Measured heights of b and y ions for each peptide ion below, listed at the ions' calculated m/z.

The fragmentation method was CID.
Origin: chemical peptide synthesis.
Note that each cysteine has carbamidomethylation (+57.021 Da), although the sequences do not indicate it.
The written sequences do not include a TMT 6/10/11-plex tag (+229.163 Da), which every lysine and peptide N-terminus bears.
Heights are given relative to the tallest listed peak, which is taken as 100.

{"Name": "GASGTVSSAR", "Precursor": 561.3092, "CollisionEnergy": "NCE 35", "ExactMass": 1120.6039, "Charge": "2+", "mass": [175.119, 246.156, 287.192, 310.672, 333.188, 339.182, 358.229, 418.217, 420.220, 445.261, 502.282, 519.289, 603.330, 620.336, 677.358, 702.398, 764.390, 789.430, 835.427, 876.462, 947.500], "relInt": [46, 11, 27, 2, 10, 2, 24, 6, 26, 26, 25, 27, 75, 18, 29, 100, 46, 55, 33, 58, 66], "ann": ["y1", "y2", "b1", "y6^2", "y3", "y7^2", "b2", "y9^2", "y4", "b3", "b4", "y5", "b5", "y6", "y7", "b6", "y8", "b7", "y9", "b8", "b9"]}

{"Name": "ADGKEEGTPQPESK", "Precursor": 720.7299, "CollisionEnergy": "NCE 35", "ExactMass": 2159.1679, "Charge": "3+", "mass": [301.207, 345.205, 376.276, 416.234, 457.761, 463.308, 473.256, 480.282, 536.795, 544.803, 573.314, 592.350, 601.317, 623.838, 665.838, 672.364, 689.403, 736.393, 784.920, 817.462, 830.514, 844.467, 849.441, 872.978, 892.957, 914.514, 930.491, 959.556, 1015.562, 1072.584, 1088.599, 1145.620, 1201.626, 1246.668, 1471.779], "relInt": [3, 3, 5, 41, 5, 23, 1, 10, 1, 26, 12, 5, 14, 59, 2, 9, 100, 54, 2, 4, 1, 1, 18, 60, 3, 44, 10, 2, 2, 11, 5, 2, 3, 12, 3], "ann": ["b1", "y4^2", "y1", "b2", "y6^2", "y2", "b3", "b5^2", "y8^2", "b6^2", "b7^2", "y3", "y9^2", "b8^2", "y10^2", "b9^2", "y4", "b10^2", "b11^2", "y5", "b4", "y11^2", "b12^2", "y12^2", "b13^2", "y6", "y13^2", "b5", "y7", "y8", "b6", "b7", "y9", "b8", "b10"]}

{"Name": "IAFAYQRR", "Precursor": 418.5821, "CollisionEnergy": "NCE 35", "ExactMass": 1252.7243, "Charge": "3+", "mass": [166.114, 175.119, 230.143, 311.675, 331.220, 343.254, 347.193, 414.291, 456.246, 459.279, 540.314, 561.360, 622.342, 632.397, 795.460, 923.519], "relInt": [1, 47, 20, 14, 10, 34, 13, 11, 29, 16, 100, 68, 6, 76, 7, 6], "ann": ["y2^2", "y1", "y3^2", "y4^2", "y2", "b1", "y5^2", "b2", "y7^2", "y3", "b7^2", "b3", "y4", "b4", "b5", "b6"]}

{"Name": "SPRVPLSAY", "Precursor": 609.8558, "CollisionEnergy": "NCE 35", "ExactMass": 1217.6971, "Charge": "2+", "mass": [182.081, 253.118, 317.202, 335.216, 340.150, 383.742, 440.284, 451.758, 453.234, 483.800, 519.319, 550.287, 570.356, 649.356, 669.424, 805.457, 879.561, 902.509, 966.593, 1037.630], "relInt": [8, 6, 24, 6, 4, 3, 17, 1, 3, 48, 100, 24, 15, 7, 14, 1, 10, 44, 10, 7], "ann": ["y1", "y2", "b1", "b4^2", "y3", "b5^2", "b6^2", "y8^2", "y4", "b7^2", "b8^2", "y5", "b3", "y6", "b4", "y7", "b6", "y8", "b7", "b8"]}

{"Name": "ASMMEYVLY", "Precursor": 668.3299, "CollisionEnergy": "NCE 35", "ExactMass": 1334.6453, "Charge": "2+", "mass": [295.165, 557.297, 650.320, 779.363, 942.426, 1041.495, 1154.579], "relInt": [33, 5, 24, 10, 24, 100, 5], "ann": ["y2", "y4", "b4", "b5", "b6", "b7", "b8"]}

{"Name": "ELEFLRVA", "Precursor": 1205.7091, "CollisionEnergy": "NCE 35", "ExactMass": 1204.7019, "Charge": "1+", "mass": [359.213, 458.309, 472.297, 601.339, 605.377, 734.420, 748.408, 847.504, 861.492, 1017.593, 1116.661], "relInt": [5, 2, 9, 28, 38, 3, 35, 100, 35, 83, 40], "ann": ["b1", "y4", "b2", "b3", "y5", "y6", "b4", "y7", "b5", "b6", "b7"]}

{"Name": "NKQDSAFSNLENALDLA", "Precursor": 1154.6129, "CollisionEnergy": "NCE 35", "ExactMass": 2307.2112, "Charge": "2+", "mass": [725.888, 782.430, 829.530, 846.951, 903.973, 939.492, 944.557, 996.034, 1031.589, 1053.547, 1102.626, 1110.089, 1249.694, 1336.726, 1450.769, 1563.853, 1692.896], "relInt": [6, 6, 2, 10, 19, 37, 20, 11, 2, 100, 4, 31, 4, 2, 2, 2, 3], "ann": ["b9^2", "b10^2", "b3", "b11^2", "b12^2", "b13^2", "b4", "b14^2", "b5", "b15^2", "b6", "b16^2", "b7", "b8", "b9", "b10", "b11"]}

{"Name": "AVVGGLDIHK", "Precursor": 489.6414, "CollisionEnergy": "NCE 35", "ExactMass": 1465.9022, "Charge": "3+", "mass": [257.171, 301.207, 313.713, 371.226, 376.276, 400.276, 427.768, 456.279, 499.344, 513.335, 534.324, 546.324, 556.366, 583.858, 613.387, 626.419, 726.471, 741.446, 841.498, 954.582], "relInt": [97, 2, 100, 10, 89, 7, 2, 2, 11, 76, 3, 18, 8, 3, 20, 7, 10, 5, 91, 30], "ann": ["y2^2", "b1", "y3^2", "y4^2", "y1", "b2", "y5^2", "y6^2", "b3", "y2", "y8^2", "b9^2", "b4", "y9^2", "b5", "y3", "b6", "y4", "b7", "b8"]}

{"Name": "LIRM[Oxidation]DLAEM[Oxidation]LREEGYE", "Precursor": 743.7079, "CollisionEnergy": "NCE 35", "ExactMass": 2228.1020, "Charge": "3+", "mass": [437.755, 594.336, 621.769, 1355.615], "relInt": [100, 33, 100, 67], "ann": ["b5^2", "b8^2", "y10^2", "y11"]}

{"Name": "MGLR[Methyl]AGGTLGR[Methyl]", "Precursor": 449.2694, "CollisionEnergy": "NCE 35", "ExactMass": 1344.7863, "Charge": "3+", "mass": [180.124, 189.135, 230.648, 246.156, 259.158, 287.669, 323.188, 351.220, 359.240, 361.211, 386.739, 408.246, 415.249, 418.232, 443.760, 460.288, 464.788, 493.299, 494.284, 517.309, 531.316, 550.826, 574.331, 579.337, 645.368, 987.561], "relInt": [3, 18, 15, 8, 1, 1, 4, 32, 14, 11, 5, 5, 14, 24, 63, 10, 5, 19, 31, 23, 39, 42, 52, 100, 62, 1], "ann": ["y3^2", "y1", "y4^2", "y2", "y5^2", "y6^2", "y7^2", "b4^2", "y3", "b1", "b5^2", "y8^2", "b6^2", "b2", "b7^2", "y4", "y9^2", "y10^2", "b8^2", "y5", "b3", "b9^2", "y6", "b10^2", "y7", "b8"]}

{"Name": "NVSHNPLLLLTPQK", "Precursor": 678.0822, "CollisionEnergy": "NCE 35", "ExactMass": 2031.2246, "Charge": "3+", "mass": [301.197, 351.721, 376.276, 391.211, 439.738, 443.282, 504.334, 552.822, 601.387, 609.364, 626.416, 665.906, 702.435, 716.430, 764.956, 781.415, 815.519, 828.985, 928.603, 1041.687, 1104.636, 1217.720, 1431.852], "relInt": [6, 2, 7, 4, 2, 2, 4, 29, 100, 43, 1, 28, 37, 52, 1, 5, 11, 2, 5, 1, 1, 1, 1], "ann": ["y3^2", "y4^2", "y1", "b5^2", "b6^2", "b2", "y2", "b8^2", "y3", "b9^2", "y9^2", "b10^2", "y4", "b11^2", "b12^2", "b5", "y5", "b13^2", "y6", "y7", "b8", "b9", "b11"]}